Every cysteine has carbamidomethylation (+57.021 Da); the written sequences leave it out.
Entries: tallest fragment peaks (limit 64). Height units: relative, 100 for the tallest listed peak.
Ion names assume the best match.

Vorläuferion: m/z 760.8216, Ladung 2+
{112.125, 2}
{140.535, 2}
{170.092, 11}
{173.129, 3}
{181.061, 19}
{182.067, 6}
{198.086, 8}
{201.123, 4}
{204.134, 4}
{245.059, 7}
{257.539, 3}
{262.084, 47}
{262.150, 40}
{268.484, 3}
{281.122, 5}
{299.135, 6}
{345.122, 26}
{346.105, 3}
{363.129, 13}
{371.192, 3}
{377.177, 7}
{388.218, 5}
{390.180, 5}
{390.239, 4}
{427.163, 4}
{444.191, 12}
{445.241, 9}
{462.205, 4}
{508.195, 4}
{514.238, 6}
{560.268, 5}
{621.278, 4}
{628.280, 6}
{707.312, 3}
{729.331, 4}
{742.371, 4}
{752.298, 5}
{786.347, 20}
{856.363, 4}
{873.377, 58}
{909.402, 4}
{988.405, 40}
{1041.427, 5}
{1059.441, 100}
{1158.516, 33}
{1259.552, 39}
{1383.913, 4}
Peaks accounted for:
262.150,y2
377.177,y3
514.238,y4
628.280,y5
729.331,y6
786.347,y7
873.377,y8
988.405,y9
1059.441,y10
1158.516,y11
1259.552,y12
262.084,b2
363.129,b3
462.205,b4
856.363,y8-NH3
1041.427,y10-H2O
621.278,y12-H2O 2+
198.086,b2-CH4SO
245.059,b2-NH3
299.135,b3-CH4SO
345.122,b3-H2O
346.105,b3-NH3
444.191,b4-H2O
752.298,parent-NH3 2+
173.129,internal TV-CO
201.123,internal TV
Possible peptides:
1) NM[+15.9949]TVADSGTNHDSR (secure)
Calculated mass: 1519.6321 Da; Error: -2.3 ppm; Explained intensity: 82%; Backbone bonds with an ion: 11 of 13; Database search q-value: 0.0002; Precursor neutral mass: 1519.629 Da

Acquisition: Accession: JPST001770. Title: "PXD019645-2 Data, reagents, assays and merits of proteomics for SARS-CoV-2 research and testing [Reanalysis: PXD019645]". The study provides deep-scale proteomes of cell lines used in SARS-CoV-2 research (Calu-3, Caco-2, ACE2-transfected A549 and Vero E6) and follows proteome changes in Vero E6 cells on viral infection. It also builds spectral libraries for DIA and PRM assays of SARS-CoV-2 proteins. Peptides were generated by digestion with trypsin. Acquisition instrument: Orbitrap Fusion Lumos.